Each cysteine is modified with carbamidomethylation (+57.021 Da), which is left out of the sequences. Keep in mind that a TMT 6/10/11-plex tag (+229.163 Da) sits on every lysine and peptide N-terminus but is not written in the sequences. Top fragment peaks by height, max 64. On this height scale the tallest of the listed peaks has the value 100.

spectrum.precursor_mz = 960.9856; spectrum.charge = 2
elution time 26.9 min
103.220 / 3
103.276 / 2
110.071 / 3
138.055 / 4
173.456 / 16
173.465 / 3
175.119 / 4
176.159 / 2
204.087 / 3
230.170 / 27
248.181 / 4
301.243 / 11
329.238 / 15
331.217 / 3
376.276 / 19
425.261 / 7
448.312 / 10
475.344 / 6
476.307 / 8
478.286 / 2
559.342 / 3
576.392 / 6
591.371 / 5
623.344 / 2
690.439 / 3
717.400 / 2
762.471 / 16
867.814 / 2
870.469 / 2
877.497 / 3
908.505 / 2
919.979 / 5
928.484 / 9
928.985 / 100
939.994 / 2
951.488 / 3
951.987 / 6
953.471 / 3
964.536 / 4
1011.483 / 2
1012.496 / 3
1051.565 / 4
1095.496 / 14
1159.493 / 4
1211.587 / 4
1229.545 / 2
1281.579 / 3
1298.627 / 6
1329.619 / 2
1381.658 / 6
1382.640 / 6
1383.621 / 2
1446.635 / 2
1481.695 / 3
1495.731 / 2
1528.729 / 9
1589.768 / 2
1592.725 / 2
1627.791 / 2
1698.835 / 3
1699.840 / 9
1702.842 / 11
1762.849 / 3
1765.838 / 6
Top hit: VFM[Oxidation]SCSSDWTVK (confident)
Mods: oxidation on M3; Matched intensity: 67%; Protein match: Dynein axonemal intermediate chain 1 (DNAI1, Q9UI46); Observed mass: 1919.957 Da
Fragment annotation: y1 (376.276); y2 (475.344); y3 (576.392); y4 (762.471); y5 (877.497); y6 (964.536); y7 (1051.565); y8 (1211.587); y9 (1298.627); y11 (1592.725); b1 (329.238); b2 (476.307); b3 (623.344); b8 (1159.493); b10 (1446.635); y10-64 (1381.658); y11-64 (1528.729); b3-64 (559.342); b8-64 (1095.496); b9-64 (1281.579); b11-64 (1481.695); a1 (301.243); a2 (448.312); prec-64^2+ (928.985); prec-18^2+ (951.987); whole tag (230.170)

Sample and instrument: The sample derives from Homo sapiens. Sample details: material: sperm from semen; clinical group: normal. Digest: trypsin. Acquisition details: instrument Orbitrap Fusion, fragmentation HCD.